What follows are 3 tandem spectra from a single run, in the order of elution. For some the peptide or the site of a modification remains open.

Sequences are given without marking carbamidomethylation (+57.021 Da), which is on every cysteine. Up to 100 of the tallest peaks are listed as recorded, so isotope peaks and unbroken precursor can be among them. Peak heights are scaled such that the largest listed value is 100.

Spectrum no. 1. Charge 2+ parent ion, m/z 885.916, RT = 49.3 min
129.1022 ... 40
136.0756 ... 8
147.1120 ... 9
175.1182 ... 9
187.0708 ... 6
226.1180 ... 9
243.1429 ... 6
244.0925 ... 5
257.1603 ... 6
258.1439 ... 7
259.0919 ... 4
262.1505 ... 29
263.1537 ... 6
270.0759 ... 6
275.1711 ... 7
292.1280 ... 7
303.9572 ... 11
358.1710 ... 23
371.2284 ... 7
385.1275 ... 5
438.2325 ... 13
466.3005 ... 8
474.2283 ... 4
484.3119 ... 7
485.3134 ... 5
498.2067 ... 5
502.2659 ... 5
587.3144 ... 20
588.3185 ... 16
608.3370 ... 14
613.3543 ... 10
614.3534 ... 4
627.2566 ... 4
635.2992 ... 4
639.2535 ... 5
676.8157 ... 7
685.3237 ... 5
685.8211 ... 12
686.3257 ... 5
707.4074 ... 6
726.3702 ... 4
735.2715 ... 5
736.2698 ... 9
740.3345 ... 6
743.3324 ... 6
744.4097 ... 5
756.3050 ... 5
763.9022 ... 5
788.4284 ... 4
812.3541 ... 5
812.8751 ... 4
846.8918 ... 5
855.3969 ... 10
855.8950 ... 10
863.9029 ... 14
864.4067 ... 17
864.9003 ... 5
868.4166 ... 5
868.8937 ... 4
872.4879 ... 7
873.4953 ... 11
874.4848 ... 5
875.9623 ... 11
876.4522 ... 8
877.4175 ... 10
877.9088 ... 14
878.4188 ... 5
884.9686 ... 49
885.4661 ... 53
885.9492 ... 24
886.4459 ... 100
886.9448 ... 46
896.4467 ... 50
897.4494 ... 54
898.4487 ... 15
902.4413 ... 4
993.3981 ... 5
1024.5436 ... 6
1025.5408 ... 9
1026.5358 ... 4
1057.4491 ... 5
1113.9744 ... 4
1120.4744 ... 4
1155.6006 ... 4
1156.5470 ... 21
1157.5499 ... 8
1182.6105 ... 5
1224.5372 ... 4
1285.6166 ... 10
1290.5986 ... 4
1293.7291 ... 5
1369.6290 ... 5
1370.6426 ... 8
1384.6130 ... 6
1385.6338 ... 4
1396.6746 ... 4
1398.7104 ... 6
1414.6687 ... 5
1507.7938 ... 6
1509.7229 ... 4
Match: NKDPLNETVVGLYQK with an iron(III) ion in place of three protons (+52.911 Da) (unlocalised)
Confidence in the match: uncertain
Also possible: nothing close
Observed mass: 1769.817 Da
Peak annotations:
129.1022	y1-18
136.0756	imm. Y
147.1120	y1
226.1180	b2-17
243.1429	b2
257.1603	y2-18
258.1439	y2-17
275.1711	y2
438.2325	y3
608.3370	y5
707.4074	y6
735.2715	b6
740.3345	b13-17(2+)
812.8751	b14(2+)
877.4175	precursor-17(2+)

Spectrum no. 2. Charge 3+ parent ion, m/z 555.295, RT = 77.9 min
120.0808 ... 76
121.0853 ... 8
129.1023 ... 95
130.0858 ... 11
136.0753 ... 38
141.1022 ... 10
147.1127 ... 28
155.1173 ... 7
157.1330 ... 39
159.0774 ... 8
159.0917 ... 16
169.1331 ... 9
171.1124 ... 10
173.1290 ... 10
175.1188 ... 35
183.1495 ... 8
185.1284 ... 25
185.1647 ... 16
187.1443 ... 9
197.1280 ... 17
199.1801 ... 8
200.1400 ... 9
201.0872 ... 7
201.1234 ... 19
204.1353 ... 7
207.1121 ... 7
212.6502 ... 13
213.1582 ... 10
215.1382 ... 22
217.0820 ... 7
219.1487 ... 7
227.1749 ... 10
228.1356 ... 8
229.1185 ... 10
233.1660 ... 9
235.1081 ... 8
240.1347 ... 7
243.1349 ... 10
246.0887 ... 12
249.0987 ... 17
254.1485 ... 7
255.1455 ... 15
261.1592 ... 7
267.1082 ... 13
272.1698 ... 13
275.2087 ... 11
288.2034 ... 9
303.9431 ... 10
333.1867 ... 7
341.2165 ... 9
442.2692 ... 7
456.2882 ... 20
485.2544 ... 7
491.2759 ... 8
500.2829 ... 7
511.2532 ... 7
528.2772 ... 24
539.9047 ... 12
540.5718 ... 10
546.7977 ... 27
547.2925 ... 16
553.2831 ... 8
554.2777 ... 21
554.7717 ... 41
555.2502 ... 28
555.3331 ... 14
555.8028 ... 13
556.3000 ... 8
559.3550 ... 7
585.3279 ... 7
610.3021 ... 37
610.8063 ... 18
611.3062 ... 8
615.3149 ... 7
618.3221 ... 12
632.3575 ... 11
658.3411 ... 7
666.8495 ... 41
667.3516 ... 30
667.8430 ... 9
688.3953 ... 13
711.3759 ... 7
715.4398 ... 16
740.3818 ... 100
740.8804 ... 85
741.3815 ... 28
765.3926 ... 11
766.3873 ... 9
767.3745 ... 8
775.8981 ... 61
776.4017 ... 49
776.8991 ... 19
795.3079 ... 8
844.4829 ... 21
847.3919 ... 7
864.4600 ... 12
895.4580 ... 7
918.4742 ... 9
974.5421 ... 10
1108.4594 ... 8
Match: LAFLNVQAAEEALPR plus a sodium ion in place of a proton (+21.982 Da), site not determined
Confidence in the match: probable
Also possible: nothing close
From protein: Glycerol-3-phosphate dehydrogenase, mitochondrial (Gpd2, Q64521) | Protein's organism: Mus musculus | Observed mass: 1662.863 Da
Peak annotations:
120.0808	imm. F
121.0853	imm. F iso1
157.1330	a2
175.1188	y1
185.1284	b2
255.1455	y2-17
272.1698	y2
456.2882	y4
553.2831	y10(2+)
585.3279	y5
610.3021	y11(2+)
610.8063	y11(2+) iso1
611.3062	y11(2+) iso2
658.3411	y12-17(2+)
666.8495	y12(2+)
667.3516	y12(2+) iso1
740.3818	y13(2+)
740.8804	y13(2+) iso1
741.3815	y13(2+) iso2
767.3745	y14-17(2+)
775.8981	y14(2+)
776.4017	y14(2+) iso1
776.8991	y14(2+) iso2

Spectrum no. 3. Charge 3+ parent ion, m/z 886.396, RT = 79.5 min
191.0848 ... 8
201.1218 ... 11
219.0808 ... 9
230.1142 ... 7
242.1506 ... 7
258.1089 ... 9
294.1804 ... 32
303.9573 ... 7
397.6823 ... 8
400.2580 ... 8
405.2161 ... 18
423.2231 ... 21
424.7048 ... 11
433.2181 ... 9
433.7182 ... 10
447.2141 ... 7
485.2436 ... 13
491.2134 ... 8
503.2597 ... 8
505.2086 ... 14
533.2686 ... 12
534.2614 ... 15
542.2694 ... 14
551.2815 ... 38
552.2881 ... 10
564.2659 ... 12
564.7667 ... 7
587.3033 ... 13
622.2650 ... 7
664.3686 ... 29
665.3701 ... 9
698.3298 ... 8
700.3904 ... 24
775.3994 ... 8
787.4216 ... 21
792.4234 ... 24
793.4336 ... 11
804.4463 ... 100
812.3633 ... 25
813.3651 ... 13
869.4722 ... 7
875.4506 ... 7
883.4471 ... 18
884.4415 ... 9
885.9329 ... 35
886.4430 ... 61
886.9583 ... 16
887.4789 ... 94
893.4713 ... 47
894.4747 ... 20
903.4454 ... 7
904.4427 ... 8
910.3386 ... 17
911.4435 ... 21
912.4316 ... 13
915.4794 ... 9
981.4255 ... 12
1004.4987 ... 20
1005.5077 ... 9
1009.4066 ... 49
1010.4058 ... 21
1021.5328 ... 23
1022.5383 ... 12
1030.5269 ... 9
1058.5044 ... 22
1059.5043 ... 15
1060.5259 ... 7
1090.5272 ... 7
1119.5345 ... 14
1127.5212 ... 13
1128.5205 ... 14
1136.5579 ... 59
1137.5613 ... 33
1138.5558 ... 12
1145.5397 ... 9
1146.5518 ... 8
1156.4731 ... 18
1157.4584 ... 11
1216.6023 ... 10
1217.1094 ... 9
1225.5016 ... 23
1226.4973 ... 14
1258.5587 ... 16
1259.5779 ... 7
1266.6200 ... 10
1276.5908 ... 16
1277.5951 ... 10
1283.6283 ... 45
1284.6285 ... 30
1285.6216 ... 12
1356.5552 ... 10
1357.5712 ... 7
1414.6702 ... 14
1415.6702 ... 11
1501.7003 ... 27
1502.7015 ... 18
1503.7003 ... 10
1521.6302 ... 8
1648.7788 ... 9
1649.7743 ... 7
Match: RAGAEGS[Phospho]SNVFSMFDQTQIQEFK
Confidence in the match: uncertain
Also possible: RAGAEGSS[Phospho]NVFSMFDQTQIQEFK (uncertain)
From protein: Myosin regulatory light chain 11 (Myl11, P97457) | Protein's organism: Mus musculus | Observed mass: 2656.166 Da
Peak annotations (first sequence):
191.0848	internal SM-28
219.0808	internal SM
230.1142	internal QT
242.1506	internal QI
258.1089	internal QE
294.1804	y2
405.2161	y3-18
423.2231	y3
485.2436	b5
505.2086	b10(2+)
533.2686	y4-18
534.2614	y4-17
542.2694	b6
551.2815	y4
552.2881	y4 iso1
622.2650	b12(2+)
664.3686	y5
665.3701	y5 iso1
698.3298	b8-98
775.3994	y6-17
792.4234	y6
793.4336	y6 iso1
812.3633	b9-98
813.3651	b9-98 iso1
875.4506	y7-18
893.4713	y7
894.4747	y7 iso1
910.3386	b9
911.4435	b10-98
1004.4987	y8-17
1005.5077	y8-17 iso1
1009.4066	b10
1010.4058	b10 iso1
1021.5328	y8
1022.5383	y8 iso1
1058.5044	b11-98
1059.5043	b11-98 iso1
1119.5345	y9-17
1136.5579	y9
1137.5613	y9 iso1
1138.5558	y9 iso2
1145.5397	b12-98
1146.5518	b12-98 iso1
1156.4731	b11
1225.5016	b12-18
1226.4973	b12-18 iso1
1276.5908	b13-98
1277.5951	b13-98 iso1
1283.6283	y10
1284.6285	y10 iso1
1285.6216	y10 iso2
1356.5552	b13-18
1414.6702	y11
1415.6702	y11 iso1
1501.7003	y12
1502.7015	y12 iso1
1503.7003	y12 iso2
1521.6302	b14
1648.7788	y13
1649.7743	y13 iso1

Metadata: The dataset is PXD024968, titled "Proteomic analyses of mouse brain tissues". The sample was obtained from Mus musculus. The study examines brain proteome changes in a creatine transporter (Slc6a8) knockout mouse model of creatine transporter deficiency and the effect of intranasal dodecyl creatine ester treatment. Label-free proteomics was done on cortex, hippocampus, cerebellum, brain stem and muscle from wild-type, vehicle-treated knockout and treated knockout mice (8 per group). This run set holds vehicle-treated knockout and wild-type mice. Digestion was done with trypsin. Fragmentation: HCD; instrument: Q Exactive HF.